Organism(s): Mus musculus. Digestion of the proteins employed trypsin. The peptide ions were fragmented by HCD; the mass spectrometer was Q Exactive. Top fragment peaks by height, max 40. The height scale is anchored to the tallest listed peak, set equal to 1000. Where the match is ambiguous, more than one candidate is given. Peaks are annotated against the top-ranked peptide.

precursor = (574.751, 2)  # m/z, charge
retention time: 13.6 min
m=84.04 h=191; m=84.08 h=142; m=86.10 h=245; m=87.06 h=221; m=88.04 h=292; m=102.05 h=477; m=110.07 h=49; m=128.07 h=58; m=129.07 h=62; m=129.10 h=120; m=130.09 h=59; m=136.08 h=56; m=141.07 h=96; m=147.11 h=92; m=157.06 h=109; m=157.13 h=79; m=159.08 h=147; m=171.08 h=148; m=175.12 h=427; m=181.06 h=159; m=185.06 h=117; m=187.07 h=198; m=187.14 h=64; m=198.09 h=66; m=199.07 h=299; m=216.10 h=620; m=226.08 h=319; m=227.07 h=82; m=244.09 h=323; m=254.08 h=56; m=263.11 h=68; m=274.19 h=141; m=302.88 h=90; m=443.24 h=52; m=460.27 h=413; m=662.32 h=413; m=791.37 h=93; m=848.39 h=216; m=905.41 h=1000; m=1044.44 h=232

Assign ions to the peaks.
905.41 is y8, 216.10 is a2, 102.05 is immonium E, 175.12 is y1, 662.32 is y5, 460.27 is y3, 244.09 is b2, 226.08 is b2-18, 88.04 is immonium D, 87.06 is a1, 848.39 is y7, 187.07 is internal-EG, 84.04 is immonium E-18, 159.08 is internal-EG-28, 274.19 is y2, 791.37 is y6, 227.07 is b2-17, 443.24 is y3-17

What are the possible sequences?
NEGGESDWVR
Est. probability: 99%

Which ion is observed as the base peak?
m/z: 905.41 | Ion: y8 | Description: the last 8 residues (GGESDWVR), charge 1+

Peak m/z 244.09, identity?
The m/z 244.09 peak is b2, meaning the first 2 residues (NE), charge 1+.

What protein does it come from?
Titin (Ttn, A2ASS6), residues 19968 to 19977.

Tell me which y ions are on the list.
y1, y2, y3, y5, y6, y7 and y8.